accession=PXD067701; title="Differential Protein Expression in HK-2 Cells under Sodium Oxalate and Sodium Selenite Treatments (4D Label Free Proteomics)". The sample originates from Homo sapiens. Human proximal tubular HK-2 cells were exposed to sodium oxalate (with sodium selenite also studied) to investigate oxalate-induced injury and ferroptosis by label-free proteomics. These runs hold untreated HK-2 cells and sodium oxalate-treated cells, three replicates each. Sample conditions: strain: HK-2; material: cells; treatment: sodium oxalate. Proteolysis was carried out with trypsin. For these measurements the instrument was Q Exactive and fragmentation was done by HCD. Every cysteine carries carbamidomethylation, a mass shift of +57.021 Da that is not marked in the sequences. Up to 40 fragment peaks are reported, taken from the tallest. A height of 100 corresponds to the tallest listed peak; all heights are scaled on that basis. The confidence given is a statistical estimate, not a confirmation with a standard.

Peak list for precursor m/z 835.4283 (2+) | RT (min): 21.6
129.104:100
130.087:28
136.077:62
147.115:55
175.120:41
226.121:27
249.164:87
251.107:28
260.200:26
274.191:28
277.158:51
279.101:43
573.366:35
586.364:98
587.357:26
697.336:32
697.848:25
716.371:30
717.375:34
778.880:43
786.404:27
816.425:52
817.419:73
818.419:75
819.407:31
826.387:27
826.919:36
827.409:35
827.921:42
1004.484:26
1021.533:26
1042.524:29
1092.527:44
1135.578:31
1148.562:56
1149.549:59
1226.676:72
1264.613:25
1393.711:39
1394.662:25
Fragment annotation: y(1)-H2O at 129.104, y(1)-NH3 at 130.087, imm(Y) at 136.077, y(1) at 147.115, a(2) at 249.164, y(2) at 260.200, b(2) at 277.158, y(5) at 586.364, y(11)^2 at 697.336, y(12)^2 at 778.880, precursor-NH3^2 at 826.919, y(8) at 1021.533, y(9) at 1135.578, y(10) at 1264.613, y(11) at 1393.711
Top hit: IYEENCFKPQTIK (0.99)
Mods: only the fixed ones
Molecular formula: C75H116N18O23S
Precursor mass error: +14.3 ppm
Cleavages seen: 8 of 12
Taxon: Homo sapiens
Order taken from the database: C6-K8, P9-T11